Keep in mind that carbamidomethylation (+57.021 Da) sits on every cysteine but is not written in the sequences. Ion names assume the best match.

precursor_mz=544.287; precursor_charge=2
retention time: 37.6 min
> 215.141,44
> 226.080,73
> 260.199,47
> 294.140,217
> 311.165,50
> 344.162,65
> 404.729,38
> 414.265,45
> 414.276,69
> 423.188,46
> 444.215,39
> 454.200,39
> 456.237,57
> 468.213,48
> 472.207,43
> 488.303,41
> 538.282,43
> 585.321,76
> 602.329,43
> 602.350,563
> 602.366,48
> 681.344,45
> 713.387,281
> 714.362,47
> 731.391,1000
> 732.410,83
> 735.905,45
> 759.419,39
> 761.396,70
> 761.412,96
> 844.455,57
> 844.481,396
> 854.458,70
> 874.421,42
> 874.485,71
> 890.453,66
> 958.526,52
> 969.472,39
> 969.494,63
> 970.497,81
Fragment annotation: b2-H2O (226.080) | y2 (260.199) | b4-H2O (468.213) | int(IEND) (472.207) | y4 (488.303) | y5-NH3 (585.321) | y5 (602.350) | y6-H2O (713.387) | y6-NH3 (714.362) | y6 (731.391) | y7 (844.481) | y8 (958.526)
Best hit: ENIENDLLK
Estimated probability: 99%
Runners-up: none
Mods: none | Molecular formula: C46H78N12O18 | Matched intensity: 61% | Bonds covered: 6 of 8 | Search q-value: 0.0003 | Species: Candidatus Lokiarchaeum | Precursor neutral mass: 1086.559 Da | Stretches of unproven order: D6-L7, L8-K9

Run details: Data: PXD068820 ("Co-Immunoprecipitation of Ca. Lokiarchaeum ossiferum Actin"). The sample was taken from Candidatus Lokiarchaeum ossiferum. Recorded for this sample: material: formaldehyde-crosslinked cell lysate; treatment: anti-Lokiactin antibody pull-down; extract: immunoprecipitation, on-bead digest. Digestion was done with trypsin. Which instrument? timsTOF HT.